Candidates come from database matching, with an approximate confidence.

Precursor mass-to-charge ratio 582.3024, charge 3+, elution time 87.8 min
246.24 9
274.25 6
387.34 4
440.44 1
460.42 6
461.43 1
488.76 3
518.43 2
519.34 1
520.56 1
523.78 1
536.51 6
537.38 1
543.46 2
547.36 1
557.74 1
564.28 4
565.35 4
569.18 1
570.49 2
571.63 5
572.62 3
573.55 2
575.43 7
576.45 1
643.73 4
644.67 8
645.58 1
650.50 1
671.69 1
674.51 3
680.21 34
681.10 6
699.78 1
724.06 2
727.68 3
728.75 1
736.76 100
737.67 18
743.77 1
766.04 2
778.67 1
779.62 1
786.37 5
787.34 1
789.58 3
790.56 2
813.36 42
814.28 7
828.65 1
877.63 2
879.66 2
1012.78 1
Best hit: C(pam)VIALQEKDVDGLDR
Conf.: 0.75
Precursor neutral mass: 1743.885 Da
Assigned peaks: a(2) 246.24, b(2) 274.25, b(3) 387.34, y(4) 460.42, y(4) iso1 461.43, b(9)^2+ 536.51, y(5) 575.43, y(5) iso1 576.45, b(11)^2+ 643.73, y(11)^2+ 644.67, y(6) 674.51, y(12)^2+ 680.21, y(13)-H2O^2+ 727.68, y(13)^2+ 736.76, y(7) 789.58, y(7) iso1 790.56

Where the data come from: Organism of origin: Homo sapiens. Conditions of this sample: material: carotid atherosclerotic plaque tissue; clinical group: carotid atherosclerosis; method: SDS-PAGE in-gel tryptic digest, label-free LC-MS/MS; fraction: gel band 5. Enzymatic digestion was performed using trypsin. Dissociation method: CID. Fragment tolerance: 0.5 m/z.